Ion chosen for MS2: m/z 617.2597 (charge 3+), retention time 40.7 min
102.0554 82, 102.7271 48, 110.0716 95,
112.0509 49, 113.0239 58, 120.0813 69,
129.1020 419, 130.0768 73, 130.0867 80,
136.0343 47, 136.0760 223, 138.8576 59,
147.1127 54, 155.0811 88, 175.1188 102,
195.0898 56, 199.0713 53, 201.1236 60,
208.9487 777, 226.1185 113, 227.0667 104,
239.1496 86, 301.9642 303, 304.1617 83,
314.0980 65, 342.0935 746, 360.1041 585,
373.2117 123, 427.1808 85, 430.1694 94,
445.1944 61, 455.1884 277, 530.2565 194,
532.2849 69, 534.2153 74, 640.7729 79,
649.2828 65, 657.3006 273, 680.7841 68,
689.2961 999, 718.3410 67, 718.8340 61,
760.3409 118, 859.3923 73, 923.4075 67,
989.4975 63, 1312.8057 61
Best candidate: EDDLPGANDYGGHNM[Oxidation]TK (prob. 0.90)
Mods: oxidation on M15
Formula: C75H112N22O31S
Monoisotopic mass: 1848.7585 Da
Matched intensity: 60%
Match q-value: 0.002
Taxon: Arabidopsis thaliana
Stretches of unproven order: E1-D3, G6-D9, G11-T16
Explained peaks: {"y1": 147.1127, "y7": 760.3409, "y8": 923.4075, "y12(2+)": 640.7729, "y13(2+)": 689.2961, "b3": 360.1041, "y1-18": 129.1020, "y1-17": 130.0867, "y13-64(2+)": 657.3006, "y13-17(2+)": 680.7841, "b2-18": 227.0667, "b3-18": 342.0935, "a1": 102.0554, "internal PG": 155.0811, "internal GH": 195.0898, "internal PGA": 226.1185, "internal PGAND": 455.1884, "imm H": 110.0716, "imm Y": 136.0760}

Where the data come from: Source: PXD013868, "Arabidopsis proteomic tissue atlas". Sample from Arabidopsis thaliana. Proteins were digested with trypsin. Instrument: Q Exactive HF, HCD.